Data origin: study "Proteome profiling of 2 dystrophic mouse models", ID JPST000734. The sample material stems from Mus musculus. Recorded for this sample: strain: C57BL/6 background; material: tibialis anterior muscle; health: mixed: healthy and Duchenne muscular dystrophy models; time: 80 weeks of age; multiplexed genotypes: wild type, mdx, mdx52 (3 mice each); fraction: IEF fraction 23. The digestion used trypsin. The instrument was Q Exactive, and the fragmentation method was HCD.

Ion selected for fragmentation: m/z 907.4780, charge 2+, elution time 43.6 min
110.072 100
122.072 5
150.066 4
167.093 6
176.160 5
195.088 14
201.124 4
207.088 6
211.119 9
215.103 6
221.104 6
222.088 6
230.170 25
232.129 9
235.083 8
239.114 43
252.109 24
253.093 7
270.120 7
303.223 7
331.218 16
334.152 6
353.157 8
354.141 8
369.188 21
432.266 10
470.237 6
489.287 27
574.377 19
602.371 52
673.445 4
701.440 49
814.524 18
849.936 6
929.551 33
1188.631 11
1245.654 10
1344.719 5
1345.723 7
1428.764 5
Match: [+229.1629]-TTGIVLDSGDGVTHNV - 99%
Molecular formula: C74[13C]4H129N20[15N]O28
Calculated monoisotopic mass: 1812.9420 Da
Bonds covered: 12 of 15
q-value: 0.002
Neutral mass: 1812.941 Da
Residues whose order the peaks leave open: S8-D10, N15-V16
Peak annotations: 110.072 is immonium H | 602.371 is b4+ | 701.440 is b5+ | 239.114 is int. TH | 929.551 is b7+ | 489.287 is b3+ | 230.170 is intact tag | 252.109 is int. HN | 369.188 is y3+ | 574.377 is a4+ | 814.524 is b6+ | 331.218 is b1+ | 1188.631 is b10+ | 432.266 is b2+ | 1245.654 is b11+ | 232.129 is y2+ | 211.119 is int. TH-CO | 353.157 is int. THN | 1345.723 is b12+ M+1 | 303.223 is a1+ | 470.237 is y4+ | 215.103 is y2-NH3+ | 221.104 is int. TH-H2O | 1344.719 is b12+ | 201.124 is int. VT | 673.445 is a5+